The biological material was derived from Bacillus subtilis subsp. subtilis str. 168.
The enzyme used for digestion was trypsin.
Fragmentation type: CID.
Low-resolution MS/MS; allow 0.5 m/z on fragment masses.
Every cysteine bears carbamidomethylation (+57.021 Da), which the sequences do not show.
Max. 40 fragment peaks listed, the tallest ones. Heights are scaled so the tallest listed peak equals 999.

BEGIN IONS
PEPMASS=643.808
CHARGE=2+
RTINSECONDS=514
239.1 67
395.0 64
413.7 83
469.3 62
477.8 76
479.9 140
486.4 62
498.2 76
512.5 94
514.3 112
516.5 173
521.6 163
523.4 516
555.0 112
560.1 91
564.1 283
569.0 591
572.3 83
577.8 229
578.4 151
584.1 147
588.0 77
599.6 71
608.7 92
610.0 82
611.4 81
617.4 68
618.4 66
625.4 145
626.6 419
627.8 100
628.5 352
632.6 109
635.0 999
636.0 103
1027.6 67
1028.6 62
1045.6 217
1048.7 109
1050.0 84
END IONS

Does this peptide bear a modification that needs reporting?
The answer is no.

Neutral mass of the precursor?
Evaluating 2 × (m/z − 1.00728) gives 1285.601 Da.

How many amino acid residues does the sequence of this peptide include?
The peptide is 11 residues long.

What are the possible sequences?
1. THTERNSQSIN (99%)

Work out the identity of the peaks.
- 635.0: p-H2O²⁺
- 569.0: b10-H2O²⁺
- 577.8: b10²⁺
- 625.4: b5
- 1048.7: y9
- 413.7: b7²⁺
- 477.8: b8²⁺
- 239.1: b2
- 469.3: b4

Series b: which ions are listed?
b2, b4, b5, b7, b8 and b10.

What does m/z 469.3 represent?
The peak at m/z 469.3 belongs to b4, i.e. the first 4 residues (THTE), charge 1+.

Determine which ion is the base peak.
m/z 635.0 corresponds to p-H2O²⁺, i.e. the whole peptide after loss of water.

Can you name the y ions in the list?
y9.